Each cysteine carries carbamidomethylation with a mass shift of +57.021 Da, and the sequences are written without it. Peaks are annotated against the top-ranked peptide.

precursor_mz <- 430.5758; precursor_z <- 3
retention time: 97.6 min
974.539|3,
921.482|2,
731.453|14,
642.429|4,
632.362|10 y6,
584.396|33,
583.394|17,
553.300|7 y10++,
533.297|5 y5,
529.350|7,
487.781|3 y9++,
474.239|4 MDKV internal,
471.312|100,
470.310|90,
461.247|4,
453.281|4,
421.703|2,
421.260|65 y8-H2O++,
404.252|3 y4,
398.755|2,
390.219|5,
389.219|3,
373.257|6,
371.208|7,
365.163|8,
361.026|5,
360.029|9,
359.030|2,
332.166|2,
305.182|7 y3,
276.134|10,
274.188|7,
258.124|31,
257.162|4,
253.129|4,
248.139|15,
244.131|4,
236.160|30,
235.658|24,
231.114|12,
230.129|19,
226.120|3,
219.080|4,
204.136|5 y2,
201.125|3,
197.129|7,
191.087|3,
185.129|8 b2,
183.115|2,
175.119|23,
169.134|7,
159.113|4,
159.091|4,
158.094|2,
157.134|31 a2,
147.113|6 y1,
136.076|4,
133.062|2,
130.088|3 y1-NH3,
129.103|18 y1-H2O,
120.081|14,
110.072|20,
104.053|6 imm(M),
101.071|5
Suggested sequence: ALMDKVVEVTGK
Assignment confidence: confident, 99%
Mods: none
Elemental formula: C56H100N14O18S
Intensity explained: 23%
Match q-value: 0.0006
Observed mass: 1288.706 Da
Stretches of unproven order: A1-L2, D4-V6
Probable co-eluting peptide: QFIPVVR, charge 2, m/z 429.76; its peaks: 175.119 = y1, 274.188 = y2, 276.134 = b2, 373.257 = y3, 389.219 = b3, 470.310 = y4, 583.394 = y5

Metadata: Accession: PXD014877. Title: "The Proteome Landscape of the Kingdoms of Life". Experimental condition: organism: Gallus gallus; fraction: high-pH fraction 7. Digestion protease: trypsin. Acquired on Q Exactive with HCD.